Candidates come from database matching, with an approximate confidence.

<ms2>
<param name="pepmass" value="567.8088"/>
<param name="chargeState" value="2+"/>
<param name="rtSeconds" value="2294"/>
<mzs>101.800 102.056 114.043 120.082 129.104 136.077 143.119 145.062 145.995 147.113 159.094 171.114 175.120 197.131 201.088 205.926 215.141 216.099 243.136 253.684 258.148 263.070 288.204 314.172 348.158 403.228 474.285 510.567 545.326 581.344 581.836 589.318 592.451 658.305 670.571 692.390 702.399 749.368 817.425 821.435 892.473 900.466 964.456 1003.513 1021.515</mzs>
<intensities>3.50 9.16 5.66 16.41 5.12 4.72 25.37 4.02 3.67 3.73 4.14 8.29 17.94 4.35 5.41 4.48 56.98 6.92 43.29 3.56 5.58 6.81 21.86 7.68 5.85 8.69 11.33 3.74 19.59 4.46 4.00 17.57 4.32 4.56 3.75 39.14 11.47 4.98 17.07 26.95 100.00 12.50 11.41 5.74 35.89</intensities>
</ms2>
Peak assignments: 175.12 is y1+ +R, 288.20 is y2+ +L, 474.29 is y3+ +W, 545.33 is y4+ +A, 692.39 is y5+ +F, 821.44 is y6+ +E, 892.47 is y7+ +A, 1021.52 is y8+ +E, 243.14 is b2+ +LE, 314.17 is b3+ +A, 1003.51 is y8-H2O+, 215.14 is a2+, 201.09 is internal EA, 348.16 is internal AEF, 102.06 is Imm-E, 120.08 is Imm-F, 159.09 is Imm-W
Possible sequences:
1) LEAEFAWLR [high, 90%]
PTMs: none
Calculated monoisotopic mass: 1133.5869 Da
Error: +14.2 ppm
Share of listed intensity explained: 68%
Backbone bonds with an ion: 8 of 8
Protein match: Glycosyltransferase family 2 protein (C3Y92_11030, A0A4P6HLY8)
Neutral mass: 1133.603 Da

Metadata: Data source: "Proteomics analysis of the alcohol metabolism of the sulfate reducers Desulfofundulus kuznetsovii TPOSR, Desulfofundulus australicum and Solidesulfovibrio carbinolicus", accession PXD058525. Conditions of this sample: material: cells; genotype: wild type; treatment: electron donor: methanol; dose: 20 mM; medium: sulfate basal medium with cobalt and vitamin B12; time: mid-exponential phase. Proteolysis: trypsin. Instrument and fragmentation method: Orbitrap Exploris 480, HCD.